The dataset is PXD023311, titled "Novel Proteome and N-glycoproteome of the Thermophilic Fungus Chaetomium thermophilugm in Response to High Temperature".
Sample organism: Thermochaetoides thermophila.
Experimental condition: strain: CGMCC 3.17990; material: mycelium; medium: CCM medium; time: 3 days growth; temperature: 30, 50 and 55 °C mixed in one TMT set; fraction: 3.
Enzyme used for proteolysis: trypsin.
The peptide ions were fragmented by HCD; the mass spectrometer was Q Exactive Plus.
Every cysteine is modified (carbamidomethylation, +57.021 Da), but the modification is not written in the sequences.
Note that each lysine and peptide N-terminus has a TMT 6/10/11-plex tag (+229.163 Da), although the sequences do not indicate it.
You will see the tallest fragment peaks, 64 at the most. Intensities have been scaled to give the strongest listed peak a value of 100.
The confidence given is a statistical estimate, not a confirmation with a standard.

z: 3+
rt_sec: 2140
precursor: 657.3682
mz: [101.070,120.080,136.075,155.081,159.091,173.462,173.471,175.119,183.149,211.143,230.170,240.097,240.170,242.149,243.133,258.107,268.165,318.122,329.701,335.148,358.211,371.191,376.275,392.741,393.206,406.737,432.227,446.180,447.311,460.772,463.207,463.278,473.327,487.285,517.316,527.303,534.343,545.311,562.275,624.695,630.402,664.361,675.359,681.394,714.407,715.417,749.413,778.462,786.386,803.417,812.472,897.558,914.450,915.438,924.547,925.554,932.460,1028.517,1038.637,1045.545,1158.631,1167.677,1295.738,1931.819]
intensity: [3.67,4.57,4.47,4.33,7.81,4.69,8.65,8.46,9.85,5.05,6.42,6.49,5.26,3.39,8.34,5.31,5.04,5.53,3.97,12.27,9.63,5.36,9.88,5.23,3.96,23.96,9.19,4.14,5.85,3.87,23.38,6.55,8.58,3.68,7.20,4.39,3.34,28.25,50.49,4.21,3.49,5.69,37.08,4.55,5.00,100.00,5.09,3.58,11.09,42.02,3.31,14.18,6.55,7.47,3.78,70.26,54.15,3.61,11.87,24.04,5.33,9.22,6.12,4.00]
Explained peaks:
175.119: y1 +R
335.148: y2 +C
463.207: y3 +Q
562.275: y4 +V
675.359: y5 +I
803.417: y6 +Q
932.460: y7 +E
1045.545: y8 +L
1158.631: y9 +L
432.227: b2 +DS
545.311: b3 +I
715.417: b5 +LG
812.472: b6 +P
925.554: b7 +L
1038.637: b8 +L
1167.677: b9 +E
1295.738: b10 +Q
318.122: y2-NH3
446.180: y3-NH3
786.386: y6-NH3
914.450: y7-H2O
915.438: y7-NH3
1028.517: y8-NH3
527.303: b3-H2O
517.316: a3
897.558: a7
155.081: int. GP
183.149: int. PL-CO
211.143: int. PL
240.097: int. EQ-H2O
242.149: int. QI
243.133: int. LE
258.107: int. EQ
268.165: int. LGP
371.191: int. LEQ
101.070: Q immonium
230.170: whole tag
Possible identities: {"DSILGPLLEQIVQCR": "near certain"}
Chemical formula: C83[13C]4H149N22[15N]O26S
Precursor mass error: -2.1 ppm
Species: Chaetomium thermophilum
Order not fixed by the main ion series: D1-S2, L4-G5